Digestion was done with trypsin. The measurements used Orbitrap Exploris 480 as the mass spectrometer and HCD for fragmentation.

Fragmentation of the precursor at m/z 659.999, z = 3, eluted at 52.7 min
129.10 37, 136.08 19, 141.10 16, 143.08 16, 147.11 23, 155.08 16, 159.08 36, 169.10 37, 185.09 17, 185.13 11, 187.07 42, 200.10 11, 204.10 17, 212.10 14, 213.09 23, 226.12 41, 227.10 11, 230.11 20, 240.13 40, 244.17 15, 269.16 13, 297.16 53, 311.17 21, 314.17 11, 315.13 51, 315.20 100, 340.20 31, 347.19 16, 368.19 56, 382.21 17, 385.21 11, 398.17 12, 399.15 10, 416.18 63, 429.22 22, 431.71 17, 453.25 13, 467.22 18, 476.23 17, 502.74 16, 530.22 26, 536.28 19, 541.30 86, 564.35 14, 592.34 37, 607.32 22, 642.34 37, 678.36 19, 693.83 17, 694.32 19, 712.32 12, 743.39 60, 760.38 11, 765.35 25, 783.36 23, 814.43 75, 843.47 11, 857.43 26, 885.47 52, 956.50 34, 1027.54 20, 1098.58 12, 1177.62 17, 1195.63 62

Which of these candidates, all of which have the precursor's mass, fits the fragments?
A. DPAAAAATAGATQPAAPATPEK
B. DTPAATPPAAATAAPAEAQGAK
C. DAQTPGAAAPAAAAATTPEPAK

C, which is DAQTPGAAAPAAAAATTPEPAK.

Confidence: almost certain
Peak annotations: {"147.11": "y1 +K", "315.20": "y3 +PA", "541.30": "y5 +PE", "642.34": "y6 +T", "743.39": "y7 +T", "814.43": "y8 +A", "885.47": "y9 +A", "956.50": "y10 +A", "1027.54": "y11 +A", "1098.58": "y12 +A", "1195.63": "y13 +P", "187.07": "b2 +DA", "315.13": "b3 +Q", "416.18": "b4 +T", "712.32": "b8", "783.36": "b9 +A", "129.10": "y1-H2O", "1177.62": "y13-H2O", "398.17": "b4-H2O", "399.15": "b4-NH3", "765.35": "b9-H2O", "159.08": "a2", "141.10": "internal AP-CO", "143.08": "internal AA", "155.08": "internal PG", "169.10": "internal AP", "200.10": "internal AQ", "212.10": "internal QT-H2O", "226.12": "internal PGA", "227.10": "internal PE", "230.11": "internal QT", "240.13": "internal AAP", "297.16": "internal PGAA", "311.17": "internal AAAP", "368.19": "internal PGAAA", "382.21": "internal PAAAA", "453.25": "internal PAAAAA"}